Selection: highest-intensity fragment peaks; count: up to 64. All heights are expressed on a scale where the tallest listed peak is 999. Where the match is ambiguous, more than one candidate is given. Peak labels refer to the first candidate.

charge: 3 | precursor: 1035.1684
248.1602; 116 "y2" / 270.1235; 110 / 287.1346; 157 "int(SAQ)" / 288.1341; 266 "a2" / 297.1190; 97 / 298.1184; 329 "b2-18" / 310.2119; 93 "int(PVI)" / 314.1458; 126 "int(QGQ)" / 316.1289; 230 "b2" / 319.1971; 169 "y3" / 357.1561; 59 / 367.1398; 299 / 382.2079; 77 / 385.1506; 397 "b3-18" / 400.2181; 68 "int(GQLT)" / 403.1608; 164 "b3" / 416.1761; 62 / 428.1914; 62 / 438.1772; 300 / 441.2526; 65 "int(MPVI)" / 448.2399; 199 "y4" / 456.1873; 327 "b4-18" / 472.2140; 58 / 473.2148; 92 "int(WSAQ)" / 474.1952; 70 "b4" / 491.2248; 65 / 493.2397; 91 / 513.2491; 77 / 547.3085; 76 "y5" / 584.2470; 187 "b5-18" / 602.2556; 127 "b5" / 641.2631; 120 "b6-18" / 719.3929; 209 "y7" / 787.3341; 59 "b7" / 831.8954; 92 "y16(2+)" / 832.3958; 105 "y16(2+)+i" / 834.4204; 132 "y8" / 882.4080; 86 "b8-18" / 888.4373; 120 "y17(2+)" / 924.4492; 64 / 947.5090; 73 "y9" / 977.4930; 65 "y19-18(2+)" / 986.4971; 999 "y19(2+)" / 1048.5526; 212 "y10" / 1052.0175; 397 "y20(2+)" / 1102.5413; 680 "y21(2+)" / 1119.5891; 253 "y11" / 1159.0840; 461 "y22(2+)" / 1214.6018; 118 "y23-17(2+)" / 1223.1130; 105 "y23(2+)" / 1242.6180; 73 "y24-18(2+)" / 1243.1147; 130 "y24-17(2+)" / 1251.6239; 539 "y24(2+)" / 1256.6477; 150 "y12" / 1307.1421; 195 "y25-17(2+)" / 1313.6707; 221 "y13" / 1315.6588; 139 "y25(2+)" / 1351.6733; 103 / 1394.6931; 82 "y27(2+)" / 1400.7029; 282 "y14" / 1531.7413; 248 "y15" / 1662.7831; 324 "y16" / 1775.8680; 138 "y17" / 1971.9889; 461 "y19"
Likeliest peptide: EWSAQGQLTMPVIMMSGHATIDTAVEATK (secure, 99%)
Monoisotopic mass: 3102.4824 Da | Precursor mass error: +0.3 ppm | Bonds covered: 24 of 28 | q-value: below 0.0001 | Source protein: Response regulator (ntrX, Q0K5H1) | Position in protein: 66-94 | Organism: Cupriavidus necator | Neutral mass: 3102.483 Da | Residues whose order the peaks leave open: E1-W2, P11-V12, T23-A24, T28-K29

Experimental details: Organism of origin: Cupriavidus necator H16. Experimental condition: strain: H16 (DSM 428); genome: GCA_000009285.2; material: whole cells; setting: chemostat steady state; medium: minimal medium, ammonium limitation (fructose carbon source); dilution rate: 0.20 per hour. Enzyme: trypsin. Data were collected with HCD fragmentation on Q Exactive HF.